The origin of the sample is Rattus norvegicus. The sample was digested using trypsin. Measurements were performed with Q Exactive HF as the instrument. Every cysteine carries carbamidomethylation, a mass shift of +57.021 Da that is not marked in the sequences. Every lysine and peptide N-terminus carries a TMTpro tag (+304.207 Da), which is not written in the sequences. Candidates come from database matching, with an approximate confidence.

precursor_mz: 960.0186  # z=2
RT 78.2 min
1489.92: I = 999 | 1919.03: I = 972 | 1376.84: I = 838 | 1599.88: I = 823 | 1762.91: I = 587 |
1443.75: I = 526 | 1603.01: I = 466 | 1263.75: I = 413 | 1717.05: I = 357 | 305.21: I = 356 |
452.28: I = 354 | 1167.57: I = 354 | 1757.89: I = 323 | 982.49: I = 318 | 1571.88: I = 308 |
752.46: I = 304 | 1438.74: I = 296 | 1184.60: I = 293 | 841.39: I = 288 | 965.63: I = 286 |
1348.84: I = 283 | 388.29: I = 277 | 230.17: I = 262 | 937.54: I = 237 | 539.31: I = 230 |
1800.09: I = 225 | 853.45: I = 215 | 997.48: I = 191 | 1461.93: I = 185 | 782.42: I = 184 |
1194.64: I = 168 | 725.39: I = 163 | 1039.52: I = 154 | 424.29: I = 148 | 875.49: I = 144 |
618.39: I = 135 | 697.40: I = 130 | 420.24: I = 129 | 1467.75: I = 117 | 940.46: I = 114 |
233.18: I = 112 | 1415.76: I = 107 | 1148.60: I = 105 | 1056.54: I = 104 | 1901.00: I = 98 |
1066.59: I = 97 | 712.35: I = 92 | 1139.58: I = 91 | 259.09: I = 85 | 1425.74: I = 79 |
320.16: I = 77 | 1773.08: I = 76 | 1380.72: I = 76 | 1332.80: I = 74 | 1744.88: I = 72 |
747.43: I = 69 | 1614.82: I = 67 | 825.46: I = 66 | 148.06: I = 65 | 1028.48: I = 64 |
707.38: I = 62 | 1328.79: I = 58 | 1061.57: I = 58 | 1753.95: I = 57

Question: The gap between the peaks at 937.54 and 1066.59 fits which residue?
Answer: The peaks are 129.05 apart, matching glutamate (E) with residue mass 129.04.

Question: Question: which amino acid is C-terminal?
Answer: F (phenylalanine).

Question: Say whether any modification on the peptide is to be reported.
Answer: No reportable modification.

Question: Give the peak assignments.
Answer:
y3+ 320.16
y4+ 752.46
y6+ 937.54
y7+ 1066.59
y9+ 1194.64
y10+ 1380.72
y11+ 1467.75
b1+ 452.28
b2+ 539.31
b3+ 725.39
b4+ 782.42
b5+ 853.45
b6+ 982.49
b7+ 1039.52
b8+ 1167.57
b9+ 1599.88
b11+ 1753.95
b3-H2O+ 707.38
a1+ 424.29
a3+ 697.40
a5+ 825.46
a8+ 1139.58
a9+ 1571.88
precursor+ 1919.03
int(GQK) 618.39
int(EGQK) 747.43
cleaved tag 305.21

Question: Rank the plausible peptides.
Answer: FSWGAEGQKPGF [0.99]

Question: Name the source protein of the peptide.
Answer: Myelin basic protein (Mbp, P02688), residues 138 to 149.

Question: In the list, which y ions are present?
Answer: y3, y4, y6, y7, y9, y10 and y11.